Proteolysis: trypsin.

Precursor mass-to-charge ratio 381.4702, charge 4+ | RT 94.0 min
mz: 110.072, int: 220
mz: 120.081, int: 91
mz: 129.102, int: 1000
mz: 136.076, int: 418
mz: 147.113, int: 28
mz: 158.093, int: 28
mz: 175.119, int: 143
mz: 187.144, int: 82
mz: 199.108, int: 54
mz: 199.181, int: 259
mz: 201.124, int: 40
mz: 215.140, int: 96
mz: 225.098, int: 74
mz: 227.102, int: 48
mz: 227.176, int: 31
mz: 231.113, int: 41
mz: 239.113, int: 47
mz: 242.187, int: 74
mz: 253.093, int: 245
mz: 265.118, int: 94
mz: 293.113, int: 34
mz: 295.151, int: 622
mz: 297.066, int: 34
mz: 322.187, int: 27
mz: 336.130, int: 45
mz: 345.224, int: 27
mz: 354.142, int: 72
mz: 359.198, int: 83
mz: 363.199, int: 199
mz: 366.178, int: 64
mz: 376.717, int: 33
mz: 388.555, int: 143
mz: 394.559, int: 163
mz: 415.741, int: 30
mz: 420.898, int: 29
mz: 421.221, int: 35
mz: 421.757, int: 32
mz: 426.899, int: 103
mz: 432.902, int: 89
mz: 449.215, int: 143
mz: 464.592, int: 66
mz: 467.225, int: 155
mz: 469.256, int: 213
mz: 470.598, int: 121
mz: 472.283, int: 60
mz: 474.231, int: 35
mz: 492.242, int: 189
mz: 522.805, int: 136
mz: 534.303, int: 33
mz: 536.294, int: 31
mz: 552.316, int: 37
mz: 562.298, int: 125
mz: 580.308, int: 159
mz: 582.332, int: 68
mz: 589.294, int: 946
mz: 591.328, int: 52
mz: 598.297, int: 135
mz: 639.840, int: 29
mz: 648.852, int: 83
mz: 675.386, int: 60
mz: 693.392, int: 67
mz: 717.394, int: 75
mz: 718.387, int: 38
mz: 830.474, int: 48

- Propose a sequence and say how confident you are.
  LIDHTLLKPESTR, almost certain, 99%

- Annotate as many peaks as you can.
  175.119 → y1
363.199 → y3
492.242 → y4
589.294 → y5
295.151 → y5^2
717.394 → y6
359.198 → y6^2
830.474 → y7
415.741 → y7^2
472.283 → y8^2
522.805 → y9^2
394.559 → y10^3
648.852 → y11^2
432.902 → y11^3
470.598 → y12^3
227.176 → b2
580.308 → b5
693.392 → b6
158.093 → y1-NH3
474.231 → y4-H2O
582.332 → y10-H2O^2
639.840 → y11-H2O^2
562.298 → b5-H2O
675.386 → b6-H2O
199.181 → a2
552.316 → a5
187.144 → int(TL-CO)
199.108 → int(PE-CO)
215.140 → int(TL)
225.098 → int(DH-CO)
227.102 → int(PE)
239.113 → int(HT)
242.187 → int(LK)
253.093 → int(DH)
336.130 → int(DHT-H2O)
354.142 → int(DHT)
366.178 → int(IDH)
467.225 → int(IDHT)
110.072 → immonium H

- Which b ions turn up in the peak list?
  b2, b5 and b6.

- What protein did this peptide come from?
  Deoxyribose-phosphate aldolase 2 (deoC2, P61084), residues 6 to 18.